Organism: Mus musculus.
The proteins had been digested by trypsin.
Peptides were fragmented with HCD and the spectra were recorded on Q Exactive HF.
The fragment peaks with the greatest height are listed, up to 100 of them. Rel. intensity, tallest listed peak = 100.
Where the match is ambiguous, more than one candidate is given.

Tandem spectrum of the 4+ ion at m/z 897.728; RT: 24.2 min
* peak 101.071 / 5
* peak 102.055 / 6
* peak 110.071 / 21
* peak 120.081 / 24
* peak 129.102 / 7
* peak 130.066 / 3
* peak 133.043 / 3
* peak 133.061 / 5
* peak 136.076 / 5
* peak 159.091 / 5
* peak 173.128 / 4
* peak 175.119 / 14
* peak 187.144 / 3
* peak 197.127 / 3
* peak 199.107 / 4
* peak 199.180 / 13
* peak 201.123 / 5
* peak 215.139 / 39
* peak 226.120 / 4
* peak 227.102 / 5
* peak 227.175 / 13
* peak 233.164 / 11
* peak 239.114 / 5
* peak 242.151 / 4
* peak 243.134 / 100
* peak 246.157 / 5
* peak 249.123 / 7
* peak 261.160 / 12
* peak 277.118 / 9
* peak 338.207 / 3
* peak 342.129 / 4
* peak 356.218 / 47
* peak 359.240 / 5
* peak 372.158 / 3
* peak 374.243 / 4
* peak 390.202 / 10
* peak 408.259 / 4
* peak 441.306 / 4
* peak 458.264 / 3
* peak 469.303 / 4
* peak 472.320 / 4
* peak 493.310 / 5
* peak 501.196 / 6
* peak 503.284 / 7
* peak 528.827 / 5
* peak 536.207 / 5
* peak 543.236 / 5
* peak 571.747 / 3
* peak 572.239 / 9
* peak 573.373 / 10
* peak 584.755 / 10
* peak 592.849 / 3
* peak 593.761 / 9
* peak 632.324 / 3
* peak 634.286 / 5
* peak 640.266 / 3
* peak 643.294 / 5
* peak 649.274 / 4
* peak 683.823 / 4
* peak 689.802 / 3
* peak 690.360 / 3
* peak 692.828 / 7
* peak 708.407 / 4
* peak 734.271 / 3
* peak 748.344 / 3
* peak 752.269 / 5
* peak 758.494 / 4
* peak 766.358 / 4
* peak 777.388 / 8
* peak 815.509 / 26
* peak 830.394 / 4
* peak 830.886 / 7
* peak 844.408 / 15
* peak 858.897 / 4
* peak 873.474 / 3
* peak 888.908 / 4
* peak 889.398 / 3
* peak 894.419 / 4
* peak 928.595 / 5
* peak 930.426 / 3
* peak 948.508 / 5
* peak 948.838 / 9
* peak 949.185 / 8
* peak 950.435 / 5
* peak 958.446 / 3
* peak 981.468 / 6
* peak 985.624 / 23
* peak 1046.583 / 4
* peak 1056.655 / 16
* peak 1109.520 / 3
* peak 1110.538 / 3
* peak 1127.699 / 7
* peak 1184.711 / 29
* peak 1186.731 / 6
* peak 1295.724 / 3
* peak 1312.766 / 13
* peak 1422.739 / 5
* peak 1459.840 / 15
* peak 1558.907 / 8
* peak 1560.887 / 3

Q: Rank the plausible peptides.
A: LELLFEPEDGHSEPVHTVVFQGAAGIGK(+57.02)TILAR
Probability: 90%

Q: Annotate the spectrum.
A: 175.119 y1 +R | 246.157 y2 +A | 359.240 y3 +L | 472.320 y4 +I | 573.373 y5 +T | 758.494 y6 +K(+57.02) | 815.509 y7 +G | 408.259 y7++ | 928.595 y8 +I | 985.624 y9 +G | 493.310 y9++ | 1056.655 y10 +A | 528.827 y10++ | 1127.699 y11 +A | 1184.711 y12 +G | 1312.766 y13 +Q | 1459.840 y14 +F | 1558.907 y15 +V | 948.508 y27+++ | 243.134 b2 +LE | 356.218 b3 +L | 469.303 b4 +L | 338.207 b3-H2O | 215.139 a2 | 441.306 a4 | 173.128 internal TV-CO | 197.127 internal PV | 199.107 internal EP-CO | 199.180 internal LL-CO | 201.123 internal TV | 227.102 internal EP | 227.175 internal LL | 233.164 internal LF-CO | 239.114 internal HT | 242.151 internal AGI | 249.123 internal FE-CO | 261.160 internal LF | 277.118 internal FE | 342.129 internal PED | 374.243 internal LLF | 390.202 internal LFE | 503.284 internal ELLF | 536.207 internal PEDGH | 101.071 Imm-Q | 102.055 Imm-E | 110.071 Imm-H | 120.081 Imm-F | 948.838 y27+++ M+1

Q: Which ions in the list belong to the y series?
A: y1, y2, y3, y4, y5, y6, y7, y8, y9, y10, y11, y12, y13, y14, y15 and y27.

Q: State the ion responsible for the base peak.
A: Ion b2 is the peak at m/z 243.134: the first 2 residues (LE), charge 1+.

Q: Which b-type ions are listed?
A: b2, b3 and b4.